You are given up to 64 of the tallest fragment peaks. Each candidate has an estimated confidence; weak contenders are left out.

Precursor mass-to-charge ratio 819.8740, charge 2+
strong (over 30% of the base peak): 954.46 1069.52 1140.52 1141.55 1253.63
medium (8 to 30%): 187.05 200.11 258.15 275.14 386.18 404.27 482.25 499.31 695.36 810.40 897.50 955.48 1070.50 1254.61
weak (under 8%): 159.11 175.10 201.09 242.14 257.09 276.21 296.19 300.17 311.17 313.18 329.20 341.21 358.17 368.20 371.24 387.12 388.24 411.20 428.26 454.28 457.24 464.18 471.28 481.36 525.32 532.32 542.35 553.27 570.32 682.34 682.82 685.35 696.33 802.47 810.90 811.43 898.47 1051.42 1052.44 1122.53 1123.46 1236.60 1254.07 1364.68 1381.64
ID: GEAQLADGSDYQQTR 0.99
Mods: none
Formula: C66H103N21O28
Monoisotopic mass: 1637.7281 Da
From protein: Uncharacterized protein (Nmar_0627, A9A394)
Position in protein: 374-388
Species: Nitrosopumilus maritimus
Measured neutral mass: 1637.733 Da
Order taken from the database: G1-E2
What each peak is: 159.11 [a2+]; 175.10 [y1+]; 187.05 [b2+]; 258.15 [b3+]; 276.21 [y2+]; 358.17 [a4+]; 368.20 [b4-H2O+]; 386.18 [b4+]; 387.12 [b4+ 13C]; 404.27 [y3+]; 471.28 [a5+]; 481.36 [b5-H2O+]; 482.25 [b5-NH3+]; 499.31 [b5+]; 532.32 [y4+]; 542.35 [a6+]; 553.27 [b6-NH3+]; 570.32 [b6+]; 685.35 [b7+]; 695.36 [y5+]; 696.33 [y5+ 13C]; 810.40 [y6+]; 810.90 [parent-H2O++]; 897.50 [y7+]; 898.47 [y7+ 13C]; 954.46 [y8+]; 955.48 [y8+ 13C]; 1051.42 [y9-H2O+]; 1052.44 [y9-NH3+]; 1069.52 [y9+]; 1070.50 [y9+ 13C]; 1122.53 [y10-H2O+]; 1140.52 [y10+]; 1141.55 [y10+ 13C]; 1236.60 [y11-NH3+]; 1253.63 [y11+]; 1364.68 [y12-NH3+]; 1381.64 [y12+]

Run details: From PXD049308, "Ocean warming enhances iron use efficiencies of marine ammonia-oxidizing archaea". The analysed material came from Nitrosopumilus maritimus SCM1. Conditions of this sample: strain: SCM1; material: whole cells; medium: trace metal clean medium with 1 mM ammonia. Digestion of the proteins employed trypsin. Measured on Orbitrap Fusion. The fragment scans are low resolution (about ±0.5 m/z).